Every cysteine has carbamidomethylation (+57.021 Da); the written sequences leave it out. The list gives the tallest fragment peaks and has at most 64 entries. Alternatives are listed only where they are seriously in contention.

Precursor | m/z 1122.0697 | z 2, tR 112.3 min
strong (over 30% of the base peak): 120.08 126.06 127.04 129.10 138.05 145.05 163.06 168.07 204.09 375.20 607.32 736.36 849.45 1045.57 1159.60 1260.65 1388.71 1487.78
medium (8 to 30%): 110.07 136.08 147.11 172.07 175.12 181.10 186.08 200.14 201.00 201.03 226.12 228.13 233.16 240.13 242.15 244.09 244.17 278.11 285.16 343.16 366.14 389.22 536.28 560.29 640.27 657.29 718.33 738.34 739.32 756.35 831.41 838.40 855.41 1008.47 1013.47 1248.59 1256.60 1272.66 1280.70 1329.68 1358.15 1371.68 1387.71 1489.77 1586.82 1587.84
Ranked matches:
1) GNLEDQVVQTNPVLEAFGNAK, probability 0.99
Modified residues: none
Chemical formula: C97H155N27O34
Calculated mass: 2242.1230 Da
Explained intensity: 40%
Bond coverage: 14 of 20
From protein: Myosin heavy chain, muscle (GEV33_005107, A0A8J6HQ90)
Location: 297-317
Precursor neutral mass: 2242.125 Da
Stretches of unproven order: G1-N2, E4-Q6, P12-V13, G18-A20
Fragment annotation: 1045.57 y10+; 1487.78 y14+; 120.08 Imm-F; 129.10 y1-H2O+; 736.36 y7+; 1388.71 y13+; 1260.65 y12+; 607.32 y6+; 1159.60 y11+; 849.45 y8+; 536.28 y5+; 739.32 b7-NH3+; 147.11 y1+; 389.22 y4+; 1371.68 y13-NH3+; 756.35 b7+; 172.07 b2+; 200.14 y2-H2O+; 285.16 b3+; 343.16 internal-DQV; 640.27 b6-NH3+; 738.34 b7-H2O+; 838.40 b8-NH3+; 855.41 b8+; 657.29 b6+; 1489.77 b14-H2O+

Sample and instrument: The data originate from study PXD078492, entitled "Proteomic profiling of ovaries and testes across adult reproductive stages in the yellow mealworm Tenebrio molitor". The sample was prepared from Tenebrio molitor. Sample details: material: ovary; time: 1 days post-eclosion. The digesting enzyme was trypsin. The instrument was Q Exactive HF, and the fragmentation method was HCD.